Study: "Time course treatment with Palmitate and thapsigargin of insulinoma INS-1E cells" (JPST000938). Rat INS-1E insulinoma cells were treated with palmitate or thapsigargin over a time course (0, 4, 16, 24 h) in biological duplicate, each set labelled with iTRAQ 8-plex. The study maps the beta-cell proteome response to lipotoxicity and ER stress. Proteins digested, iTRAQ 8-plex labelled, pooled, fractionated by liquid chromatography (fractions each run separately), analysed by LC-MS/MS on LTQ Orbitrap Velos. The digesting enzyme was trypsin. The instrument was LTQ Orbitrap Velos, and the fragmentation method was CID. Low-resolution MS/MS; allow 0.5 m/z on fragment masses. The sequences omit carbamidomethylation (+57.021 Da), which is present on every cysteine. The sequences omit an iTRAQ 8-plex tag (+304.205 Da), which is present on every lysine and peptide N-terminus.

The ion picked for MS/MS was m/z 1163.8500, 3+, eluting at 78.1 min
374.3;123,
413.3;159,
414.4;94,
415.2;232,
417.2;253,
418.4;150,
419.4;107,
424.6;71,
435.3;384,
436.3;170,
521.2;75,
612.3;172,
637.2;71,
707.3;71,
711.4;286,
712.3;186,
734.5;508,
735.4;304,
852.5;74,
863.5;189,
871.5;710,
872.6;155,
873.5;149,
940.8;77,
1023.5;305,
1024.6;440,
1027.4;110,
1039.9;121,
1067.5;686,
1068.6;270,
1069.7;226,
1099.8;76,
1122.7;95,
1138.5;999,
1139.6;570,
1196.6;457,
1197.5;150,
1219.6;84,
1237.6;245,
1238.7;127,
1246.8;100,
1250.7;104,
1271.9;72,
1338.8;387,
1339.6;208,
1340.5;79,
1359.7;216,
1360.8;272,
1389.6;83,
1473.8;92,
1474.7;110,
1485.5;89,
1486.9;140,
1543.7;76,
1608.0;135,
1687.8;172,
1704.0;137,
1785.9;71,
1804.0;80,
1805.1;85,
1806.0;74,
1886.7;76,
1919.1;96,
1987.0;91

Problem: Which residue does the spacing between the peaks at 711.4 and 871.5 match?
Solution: Difference 160.1, in line with cysteine (C) with carbamidomethylation (residue mass 160.0).

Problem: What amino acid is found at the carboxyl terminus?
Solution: It is arginine (R).

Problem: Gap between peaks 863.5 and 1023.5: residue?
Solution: The spacing comes out at 160.0. That corresponds to cysteine (C) with carbamidomethylation, residue mass 160.0.

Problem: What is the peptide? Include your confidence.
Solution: CFVCPVEYNNDTNSFTVDCEPSDLFR
How sure: 99%

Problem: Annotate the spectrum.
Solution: 417.2 (y3-H2O); 435.3 (y3); 612.3 (b2); 711.4 (b3); 734.5 (y6); 735.4 (y6 isotope); 863.5 (y7); 871.5 (b4); 872.6 (b4 isotope); 1023.5 (y8); 1067.5 (b6 or b15-H2O++); 1138.5 (y9); 1139.6 (y9 isotope); 1196.6 (b7); 1197.5 (b7 isotope); 1219.6 (y10-H2O); 1237.6 (y10); 1238.7 (y10 isotope); 1338.8 (y11); 1339.6 (y11 isotope); 1359.7 (b8); 1473.8 (b9); 1785.9 (b12-H2O); 1804.0 (b12); 1805.1 (b12 isotope); 1987.0 (b14-H2O)